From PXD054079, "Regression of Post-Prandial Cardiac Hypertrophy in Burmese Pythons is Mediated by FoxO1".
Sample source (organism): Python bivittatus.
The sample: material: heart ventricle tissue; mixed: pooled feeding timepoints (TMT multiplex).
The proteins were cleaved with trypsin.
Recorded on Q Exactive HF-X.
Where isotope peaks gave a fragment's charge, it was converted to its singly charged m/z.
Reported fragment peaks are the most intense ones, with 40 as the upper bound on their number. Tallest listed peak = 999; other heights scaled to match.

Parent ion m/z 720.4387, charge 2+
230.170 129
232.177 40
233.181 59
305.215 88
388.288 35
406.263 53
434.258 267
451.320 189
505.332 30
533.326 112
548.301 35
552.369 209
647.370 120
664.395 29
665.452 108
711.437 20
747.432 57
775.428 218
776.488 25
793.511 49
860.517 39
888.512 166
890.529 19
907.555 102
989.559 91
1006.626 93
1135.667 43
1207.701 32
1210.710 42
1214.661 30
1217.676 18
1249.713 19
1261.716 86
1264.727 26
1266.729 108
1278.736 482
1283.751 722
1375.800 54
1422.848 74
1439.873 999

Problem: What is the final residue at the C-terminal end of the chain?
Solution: That is lysine (K).

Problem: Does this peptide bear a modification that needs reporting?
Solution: Yes, the peptide bears a TMTpro tag on the N-terminus and a TMTpro tag on K7.

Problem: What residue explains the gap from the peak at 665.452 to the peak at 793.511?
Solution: A residue mass of 128.059, that of glutamine (Q), matches the observed gap of 128.059.

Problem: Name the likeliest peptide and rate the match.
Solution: (tmtpro)-EVNQLTK(tmtpro) (99%)

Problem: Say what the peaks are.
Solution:
1439.873,precursor
434.258,b1
775.428,b4
552.369,y2
451.320,y1
888.512,b5
647.370,b3
533.326,b2
665.452,y3
907.555,y5
1006.626,y6
989.559,b6
305.215,whole tag
747.432,a4
406.263,a1
793.511,y4
860.517,a5
505.332,a2
776.488,y4-NH3
711.437,precursor-H2O 2+
890.529,y5-NH3

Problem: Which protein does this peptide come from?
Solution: Tetratricopeptide repeat protein 38 (TTC38, A0A9F5MZ40), residues 311 to 317.

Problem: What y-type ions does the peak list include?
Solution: y1, y2, y3, y4, y5 and y6.